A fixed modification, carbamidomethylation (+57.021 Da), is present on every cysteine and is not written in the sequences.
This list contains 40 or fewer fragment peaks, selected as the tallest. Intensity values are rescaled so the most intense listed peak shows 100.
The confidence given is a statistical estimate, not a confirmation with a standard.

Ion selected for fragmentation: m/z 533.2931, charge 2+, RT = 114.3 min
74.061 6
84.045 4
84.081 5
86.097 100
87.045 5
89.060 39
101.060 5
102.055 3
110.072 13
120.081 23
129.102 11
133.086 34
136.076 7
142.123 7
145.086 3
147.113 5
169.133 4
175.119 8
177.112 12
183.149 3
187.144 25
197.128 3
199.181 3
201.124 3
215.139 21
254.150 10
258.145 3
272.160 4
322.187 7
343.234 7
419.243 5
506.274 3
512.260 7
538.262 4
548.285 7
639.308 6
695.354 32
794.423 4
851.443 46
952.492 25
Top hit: ITGVFELMR (99%)
Chemical formula: C48H80N12O13S; Monoisotopic mass: 1064.5689 Da; Explained intensity: 63%; Source protein: Dystonin (DST, Q03001); Residues: 3247-3255; Neutral mass: 1064.572 Da
Peak assignments: 175.119 is y1, 419.243 is y3, 548.285 is y4, 695.354 is y5, 794.423 is y6, 851.443 is y7, 952.492 is y8, 215.139 is b2, 272.160 is b3, 197.128 is b2-H2O, 254.150 is b3-H2O, 187.144 is a2, 258.145 is int TGV, 74.061 is imm. T, 84.045 is imm. E-H2O, 86.097 is imm. L/I, 102.055 is imm. E, 120.081 is imm. F

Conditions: Taxonomy: Homo sapiens. The sample: material: glioblastoma cell line cells. The method of fragmentation was HCD.